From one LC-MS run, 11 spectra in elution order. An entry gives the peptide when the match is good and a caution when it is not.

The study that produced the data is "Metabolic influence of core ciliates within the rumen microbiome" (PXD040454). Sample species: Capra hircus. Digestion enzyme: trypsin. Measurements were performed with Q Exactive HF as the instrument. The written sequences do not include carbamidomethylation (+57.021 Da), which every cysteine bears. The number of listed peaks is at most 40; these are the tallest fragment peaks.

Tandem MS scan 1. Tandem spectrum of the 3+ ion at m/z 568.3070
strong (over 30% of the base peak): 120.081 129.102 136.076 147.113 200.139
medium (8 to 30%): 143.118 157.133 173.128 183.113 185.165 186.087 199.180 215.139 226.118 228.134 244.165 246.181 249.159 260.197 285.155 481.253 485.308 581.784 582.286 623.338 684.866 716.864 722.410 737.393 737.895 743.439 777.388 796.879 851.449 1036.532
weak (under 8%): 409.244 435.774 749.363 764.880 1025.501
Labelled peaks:
m/z 147.113: y1 +K
m/z 1025.501: y9
m/z 581.784: y10^2 +H
m/z 737.393: y13^2 +LVV
m/z 228.134: b2 +NI
m/z 129.102: y1-H2O
m/z 200.139: a2
m/z 582.286: y10^2 iso1
m/z 737.895: y13^2 iso1
Possible identities: {"NILVVHNINVDEHGK with an M+2 precursor": "about even"}
Precursor neutral mass: 1701.899 Da (M+2 peak)

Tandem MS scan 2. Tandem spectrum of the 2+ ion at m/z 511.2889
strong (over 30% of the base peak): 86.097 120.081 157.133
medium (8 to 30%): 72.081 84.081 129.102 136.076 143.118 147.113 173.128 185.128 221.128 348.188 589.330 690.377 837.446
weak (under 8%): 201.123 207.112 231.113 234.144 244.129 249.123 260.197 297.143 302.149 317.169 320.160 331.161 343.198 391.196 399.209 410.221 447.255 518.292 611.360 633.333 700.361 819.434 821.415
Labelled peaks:
m/z 147.113: y1 +K
m/z 837.446: y6
m/z 185.128: b2 +AL
m/z 348.188: b3 +Y
m/z 129.102: y1-H2O
m/z 819.434: y6-H2O
m/z 410.221: y6-H2O^2
m/z 157.133: a2
m/z 84.081: immonium K-NH3
m/z 86.097: immonium L/I
m/z 136.076: immonium Y
Possible identities: {"ALYRIQ(deam)EK": "about even", "FLKERNSK": "less likely"}
More than one peptide fits the precursor and some of the fragments.
Precursor neutral mass: 1020.563 Da

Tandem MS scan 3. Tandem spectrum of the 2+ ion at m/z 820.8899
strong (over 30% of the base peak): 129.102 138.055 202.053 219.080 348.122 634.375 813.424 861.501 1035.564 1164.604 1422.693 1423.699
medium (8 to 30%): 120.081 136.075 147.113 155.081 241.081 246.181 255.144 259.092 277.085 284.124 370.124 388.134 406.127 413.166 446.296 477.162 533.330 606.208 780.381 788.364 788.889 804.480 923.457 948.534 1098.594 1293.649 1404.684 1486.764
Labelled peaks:
m/z 147.113: y1 +K
m/z 246.181: y2 +V
m/z 446.296: y4 +SL
m/z 533.330: y5 +S
m/z 634.375: y6 +T
m/z 804.480: y8 +GI
m/z 861.501: y9 +G
m/z 948.534: y10 +S
m/z 1035.564: y11 +S
m/z 1164.604: y12 +E
m/z 1293.649: y13 +E
m/z 1422.693: y14 +E
m/z 219.080: b2 +AM(ox)
m/z 348.122: b3 +E
m/z 477.162: b4 +E
m/z 606.208: b5 +E
m/z 129.102: y1-H2O
m/z 1404.684: y14-H2O
m/z 155.081: b2-CH4SO
m/z 284.124: b3-CH4SO
m/z 413.166: b4-CH4SO
m/z 788.889: parent-CH4SO^2
m/z 241.081: internal EE-H2O
m/z 259.092: internal EE
m/z 277.085: internal M(ox)E
m/z 370.124: internal EEE-H2O
m/z 388.134: internal EEE
m/z 406.127: internal M(ox)EE
m/z 1423.699: y14 iso1
Possible identities: {"AM(ox)EEESSGGITSSLVK": "almost certain"}
Modified residues: oxidation on M2; Precursor mass error: +2.5 ppm; Matched intensity: 71%; Precursor neutral mass: 1639.765 Da

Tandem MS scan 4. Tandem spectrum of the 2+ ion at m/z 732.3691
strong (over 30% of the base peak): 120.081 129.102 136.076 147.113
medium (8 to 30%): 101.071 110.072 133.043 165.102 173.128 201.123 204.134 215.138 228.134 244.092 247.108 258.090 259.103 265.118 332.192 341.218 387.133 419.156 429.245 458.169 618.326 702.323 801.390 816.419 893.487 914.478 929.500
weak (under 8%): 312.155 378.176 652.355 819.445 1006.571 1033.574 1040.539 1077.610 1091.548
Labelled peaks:
m/z 147.113: y1 +K
m/z 332.192: y3 +GQ
m/z 816.419: y7
m/z 929.500: y8 +L
m/z 259.103: b3 +GSN
m/z 129.102: y1-H2O
m/z 1040.539: y9-NH3
m/z 101.071: immonium Q
m/z 120.081: immonium F
Possible identities: {"GSNFQLDQLQGQK with an M+1 precursor": "highly likely"}
Modified residues: none; Matched intensity: 39%; Precursor neutral mass: 1462.724 Da (M+1 peak)

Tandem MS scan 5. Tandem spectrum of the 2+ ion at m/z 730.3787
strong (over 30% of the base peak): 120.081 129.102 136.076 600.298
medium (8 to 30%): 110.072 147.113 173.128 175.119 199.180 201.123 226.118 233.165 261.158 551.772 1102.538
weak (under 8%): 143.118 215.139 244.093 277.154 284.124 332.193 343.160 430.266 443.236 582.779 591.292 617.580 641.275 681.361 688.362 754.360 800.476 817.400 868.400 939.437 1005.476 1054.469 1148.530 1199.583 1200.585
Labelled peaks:
m/z 147.113: y1 +K
m/z 332.193: y3 +AN
m/z 688.362: y6 +ELN
m/z 817.400: y7 +E
m/z 1005.476: y9 +ST
m/z 1102.538: y10 +P
m/z 551.772: y10^2
m/z 600.298: y11^2 +P
m/z 261.158: b2 +LF
m/z 1199.583: b11
m/z 129.102: y1-H2O
m/z 591.292: y11-H2O^2
m/z 233.165: a2
m/z 641.275: internal PPSTEE
m/z 120.081: immonium F
m/z 1200.585: b11 iso1
Possible identities: {"LFPPSTEELNANK": "almost certain"}
Modified residues: none; Precursor mass error: +5.1 ppm; Matched intensity: 65%; Precursor neutral mass: 1458.743 Da

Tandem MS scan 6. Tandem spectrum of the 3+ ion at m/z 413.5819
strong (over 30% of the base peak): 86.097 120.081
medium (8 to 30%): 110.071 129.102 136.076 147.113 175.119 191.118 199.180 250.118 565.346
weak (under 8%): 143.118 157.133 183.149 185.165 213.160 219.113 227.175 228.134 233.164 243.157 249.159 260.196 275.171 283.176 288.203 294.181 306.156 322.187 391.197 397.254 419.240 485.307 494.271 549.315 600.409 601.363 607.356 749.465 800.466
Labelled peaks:
m/z 147.113: y1 +K
m/z 260.196: y2 +L
m/z 397.254: y3 +H
m/z 565.346: y5 +PA
m/z 283.176: y5^2
m/z 749.465: y7 +AL
m/z 391.197: b3 +NYL
m/z 129.102: y1-H2O
m/z 250.118: a2
m/z 185.165: internal LV-CO
m/z 213.160: internal LV
m/z 306.156: internal PAH
m/z 322.187: internal AHL
m/z 419.240: internal LPAH
m/z 86.097: immonium L/I
m/z 110.071: immonium H
m/z 136.076: immonium Y
Possible identities: {"NYLVALPAHLK": "more likely than not"}
Precursor neutral mass: 1237.724 Da

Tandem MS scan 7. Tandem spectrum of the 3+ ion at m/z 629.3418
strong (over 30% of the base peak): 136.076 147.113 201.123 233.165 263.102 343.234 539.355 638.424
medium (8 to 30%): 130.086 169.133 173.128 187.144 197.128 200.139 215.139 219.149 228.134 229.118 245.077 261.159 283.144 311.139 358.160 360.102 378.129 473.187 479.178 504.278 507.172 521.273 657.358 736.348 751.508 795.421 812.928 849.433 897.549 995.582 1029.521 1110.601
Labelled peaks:
m/z 736.348: y6
m/z 849.433: y7 +L
m/z 812.928: y14^2
m/z 261.159: b2 +IF
m/z 233.165: a2
m/z 136.076: immonium Y
Possible identities: {"IFLGSYELILHEGTHR with an M+1 precursor": "about even"}
Precursor neutral mass: 1885.004 Da (M+1 peak)

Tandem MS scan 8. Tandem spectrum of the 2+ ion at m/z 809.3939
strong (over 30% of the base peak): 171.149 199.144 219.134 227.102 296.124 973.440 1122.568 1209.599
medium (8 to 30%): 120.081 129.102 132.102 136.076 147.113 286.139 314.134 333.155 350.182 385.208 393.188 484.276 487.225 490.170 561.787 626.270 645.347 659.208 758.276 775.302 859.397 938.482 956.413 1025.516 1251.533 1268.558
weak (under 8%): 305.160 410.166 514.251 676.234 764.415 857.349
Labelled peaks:
m/z 132.102: y1 +L
m/z 219.134: y2 +S
m/z 645.347: y6
m/z 199.144: b2 +VV
m/z 484.276: b5 +VGE
m/z 859.397: b8 +CTN
m/z 973.440: b9 +N
m/z 956.413: b9-NH3
m/z 1268.558: b12-H2O
m/z 171.149: a2
m/z 227.102: internal PE
m/z 286.139: internal VGE
m/z 296.124: internal PES-H2O
m/z 314.134: internal PES
m/z 385.208: internal VVGE
m/z 490.170: internal CTNN
m/z 514.251: internal PESIS
Possible identities: {"VVVGECTNNPESISL": "highly likely"}
Modified residues: only the fixed ones; Precursor mass error: +1.0 ppm; Matched intensity: 67%; Precursor neutral mass: 1616.773 Da

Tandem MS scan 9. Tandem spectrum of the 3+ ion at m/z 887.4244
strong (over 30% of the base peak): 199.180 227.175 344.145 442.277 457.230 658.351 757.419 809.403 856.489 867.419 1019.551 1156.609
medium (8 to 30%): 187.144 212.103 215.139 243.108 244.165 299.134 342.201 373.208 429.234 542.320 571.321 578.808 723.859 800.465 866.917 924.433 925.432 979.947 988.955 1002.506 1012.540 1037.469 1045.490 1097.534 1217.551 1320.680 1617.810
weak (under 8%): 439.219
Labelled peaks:
m/z 442.277: y4
m/z 571.321: y5 +E
m/z 658.351: y6 +S
m/z 757.419: y7 +V
m/z 856.489: y8 +V
m/z 1019.551: y9 +Y
m/z 1156.609: y10 +H
m/z 578.808: y10^2
m/z 1617.810: y14
m/z 809.403: y14^2
m/z 866.917: y15^2 +D
m/z 924.433: y16^2 +D
m/z 1045.490: y18^2 +NQ
m/z 227.175: b2 +LL
m/z 342.201: b3 +D
m/z 457.230: b4 +D
m/z 979.947: y17-NH3^2
m/z 439.219: b4-H2O
m/z 199.180: a2
m/z 429.234: a4
m/z 212.103: internal PN
m/z 243.108: internal NQ
m/z 299.134: internal PNS
m/z 344.145: internal LDD
m/z 867.419: y15^2 iso1
Possible identities: {"LLDDLNQDDPNSYHYVVSEPLGR with an M+1 precursor": "about even", "LLDDLNQ(deam)DDPNSYHYVVSEPLGR": "less likely", "LLDDLN(deam)QDDPNSYHYVVSEPLGR": "less likely"}
Precursor neutral mass: 2659.251 Da (M+1 peak)

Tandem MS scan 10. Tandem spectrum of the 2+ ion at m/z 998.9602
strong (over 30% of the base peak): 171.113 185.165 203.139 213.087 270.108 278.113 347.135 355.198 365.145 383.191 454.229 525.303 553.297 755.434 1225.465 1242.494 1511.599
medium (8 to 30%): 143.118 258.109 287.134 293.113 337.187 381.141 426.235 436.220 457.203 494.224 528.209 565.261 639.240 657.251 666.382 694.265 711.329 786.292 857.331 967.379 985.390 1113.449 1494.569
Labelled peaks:
m/z 203.139: y2 +LA
m/z 755.434: y8
m/z 278.113: b2 +YN
m/z 365.145: b3 +S
m/z 528.209: b4 +Y
m/z 657.251: b5 +E
m/z 786.292: b6 +E
m/z 857.331: b7 +A
m/z 985.390: b8 +Q
m/z 1113.449: b9 +Q
m/z 1242.494: b10 +E
m/z 1511.599: b13 +PDG
m/z 347.135: b3-H2O
m/z 639.240: b5-H2O
m/z 967.379: b8-H2O
m/z 1225.465: b10-NH3
m/z 1494.569: b13-NH3
m/z 143.118: internal GL-CO
m/z 171.113: internal GL
m/z 213.087: internal PD
m/z 258.109: internal QE
m/z 270.108: internal PDG
m/z 293.113: internal YE
m/z 383.191: internal PDGL
m/z 454.229: internal PDGLA
m/z 457.203: internal EAQQ
m/z 553.297: internal PDGLAV
Possible identities: {"YNSYEEAQQEPDGLAVLA": "almost certain"}
Modified residues: none; Precursor mass error: -0.2 ppm; Matched intensity: 74%; Precursor neutral mass: 1995.906 Da

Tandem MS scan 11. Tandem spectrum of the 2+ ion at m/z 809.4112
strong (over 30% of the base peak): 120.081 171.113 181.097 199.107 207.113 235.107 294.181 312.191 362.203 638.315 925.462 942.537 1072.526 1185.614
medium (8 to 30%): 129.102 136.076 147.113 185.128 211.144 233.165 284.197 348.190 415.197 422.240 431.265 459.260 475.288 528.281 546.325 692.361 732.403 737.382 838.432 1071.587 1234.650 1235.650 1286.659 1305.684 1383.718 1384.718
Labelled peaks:
m/z 147.113: y1 +K
m/z 422.240: y3 +FQ
m/z 638.315: y5 +SE
m/z 737.382: y6 +V
m/z 838.432: y7 +T
m/z 925.462: y8 +S
m/z 1072.526: y9 +F
m/z 1185.614: y10 +I
m/z 1286.659: y11 +T
m/z 1383.718: y12 +P
m/z 692.361: y12^2
m/z 235.107: b2 +SF
m/z 129.102: y1-H2O
m/z 415.197: b4-H2O
m/z 528.281: b5-H2O
m/z 207.113: a2
m/z 171.113: internal PT-CO
m/z 181.097: internal PT-H2O
m/z 199.107: internal PT
m/z 294.181: internal PTI-H2O
m/z 312.191: internal PTI
m/z 348.190: internal IFS
m/z 459.260: internal FPTI
m/z 120.081: immonium F
m/z 1384.718: y12 iso1
Possible identities: {"SFPTIFSTVSEFQK": "almost certain"}
Modified residues: none; Precursor mass error: -0.5 ppm; Matched intensity: 76%; Precursor neutral mass: 1616.808 Da